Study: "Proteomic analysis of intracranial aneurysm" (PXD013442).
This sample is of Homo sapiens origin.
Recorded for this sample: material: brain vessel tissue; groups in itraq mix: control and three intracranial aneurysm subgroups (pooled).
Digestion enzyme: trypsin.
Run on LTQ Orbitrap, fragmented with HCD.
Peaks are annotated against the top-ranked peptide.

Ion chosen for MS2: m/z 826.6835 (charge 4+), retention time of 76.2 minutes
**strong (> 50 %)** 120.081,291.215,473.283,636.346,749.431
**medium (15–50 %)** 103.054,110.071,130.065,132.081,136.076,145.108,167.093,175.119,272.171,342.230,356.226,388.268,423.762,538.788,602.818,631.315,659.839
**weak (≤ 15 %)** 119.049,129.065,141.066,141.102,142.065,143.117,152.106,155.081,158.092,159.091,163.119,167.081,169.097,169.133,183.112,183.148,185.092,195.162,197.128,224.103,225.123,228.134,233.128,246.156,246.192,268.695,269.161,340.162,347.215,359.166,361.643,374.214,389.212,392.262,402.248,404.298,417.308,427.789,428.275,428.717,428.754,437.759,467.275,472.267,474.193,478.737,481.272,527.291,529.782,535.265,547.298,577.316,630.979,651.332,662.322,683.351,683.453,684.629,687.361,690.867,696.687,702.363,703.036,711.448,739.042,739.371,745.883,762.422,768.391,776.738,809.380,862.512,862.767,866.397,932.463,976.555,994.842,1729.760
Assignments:
m/z 120.081: immonium F
m/z 136.076: immonium Y
m/z 145.108: cleaved tag
m/z 158.092: y_1-NH3
m/z 169.133: PV-CO internal
m/z 175.119: y_1
m/z 197.128: PV internal
m/z 228.134: VQ internal
m/z 246.156: y_2
m/z 347.215: b_3-H2O++
m/z 356.226: b_3++
m/z 359.166: DSR internal
m/z 374.214: y_3
m/z 417.308: b_1
m/z 428.754: b_4-H2O++
m/z 437.759: b_4++
m/z 472.267: b_5-H2O++
m/z 473.283: y_4
m/z 474.193: DSRD internal
m/z 481.272: b_5++
m/z 529.782: b_6-H2O++
m/z 538.788: b_6++
m/z 602.818: b_7++
m/z 630.979: b_13+++
m/z 631.315: b_13+++ iso1
m/z 636.346: y_5
m/z 651.332: b_8-NH3++
m/z 659.839: b_8++
m/z 683.453: a_3
m/z 711.448: b_3
m/z 739.042: b_16+++
m/z 739.371: b_16+++ iso1
m/z 749.431: y_6
m/z 776.738: b_17+++
m/z 862.512: y_7
m/z 976.555: y_8
Sequences that fit:
1. [iTRAQ4plex]-K[iTRAQ4plex]FFYSDQNVDSRDPVQLNLLYVQAR (near certain, 99%)
Mods: an iTRAQ 4-plex tag on the N-terminus and an iTRAQ 4-plex tag on K1 | Formula: C144[13C]6H231N39[15N]2O43 | Matched intensity: 52% | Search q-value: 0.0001 | Neutral mass: 3302.705 Da | Stretches of unproven order: V9-D13, P14-Q16